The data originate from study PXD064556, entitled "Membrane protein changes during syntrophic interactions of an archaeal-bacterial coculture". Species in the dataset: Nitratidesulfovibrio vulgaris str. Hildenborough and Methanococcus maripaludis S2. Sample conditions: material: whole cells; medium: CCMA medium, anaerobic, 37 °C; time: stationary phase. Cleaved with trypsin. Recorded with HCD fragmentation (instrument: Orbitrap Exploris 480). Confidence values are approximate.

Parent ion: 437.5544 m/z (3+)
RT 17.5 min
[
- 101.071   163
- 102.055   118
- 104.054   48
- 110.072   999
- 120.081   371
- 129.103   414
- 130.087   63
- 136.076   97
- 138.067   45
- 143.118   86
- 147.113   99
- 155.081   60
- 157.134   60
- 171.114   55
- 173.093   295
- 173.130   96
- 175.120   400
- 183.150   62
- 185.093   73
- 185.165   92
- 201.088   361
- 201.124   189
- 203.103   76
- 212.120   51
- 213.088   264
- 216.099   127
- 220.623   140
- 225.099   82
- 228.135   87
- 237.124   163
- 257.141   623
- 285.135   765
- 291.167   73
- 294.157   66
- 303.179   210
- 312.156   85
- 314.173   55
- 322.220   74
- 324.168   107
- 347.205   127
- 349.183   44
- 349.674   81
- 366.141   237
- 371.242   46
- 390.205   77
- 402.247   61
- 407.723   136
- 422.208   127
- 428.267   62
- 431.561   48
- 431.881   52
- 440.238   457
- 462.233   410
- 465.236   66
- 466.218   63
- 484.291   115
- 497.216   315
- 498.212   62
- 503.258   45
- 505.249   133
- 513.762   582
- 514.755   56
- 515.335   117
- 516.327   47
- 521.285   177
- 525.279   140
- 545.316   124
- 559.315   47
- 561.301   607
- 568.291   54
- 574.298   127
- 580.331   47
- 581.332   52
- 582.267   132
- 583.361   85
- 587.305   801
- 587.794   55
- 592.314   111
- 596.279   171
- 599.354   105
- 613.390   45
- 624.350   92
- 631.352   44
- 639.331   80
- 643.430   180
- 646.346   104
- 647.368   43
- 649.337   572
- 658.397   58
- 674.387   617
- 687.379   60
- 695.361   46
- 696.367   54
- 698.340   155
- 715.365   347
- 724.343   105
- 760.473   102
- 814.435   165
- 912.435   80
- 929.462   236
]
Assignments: y1 at 175.120, y2 at 303.179, y3 at 440.238, y3++ at 220.623, y4 at 587.305, y4++ at 294.157, y5 at 715.365, y6 at 814.435, y6++ at 407.723, y7 at 929.462, y7++ at 465.236, y8++ at 513.762, b2 at 285.135, b4 at 497.216, b5 at 596.279, b6 at 724.343, y5-NH3 at 698.340, y5-NH3++ at 349.674, y7-NH3 at 912.435, y8-NH3++ at 505.249, a2 at 257.141, a5 at 568.291, precursor-NH3+++ at 431.881, internal PD-CO at 185.093, internal PD at 213.088, internal VQ at 228.135, internal PDV at 312.156, imm. Q at 101.071, imm. H at 110.072, imm. F at 120.081
Suggested sequence: HFPDVQFHQR, probability 99%
PTMs: none
Error: +7.4 ppm
Protein match: Peptidase, M23/M37 family (DVU_1851, Q72AY9)
Residues: 82-91
Taxon: Nitratidesulfovibrio vulgaris
Order not shown by the fragments: H1-F2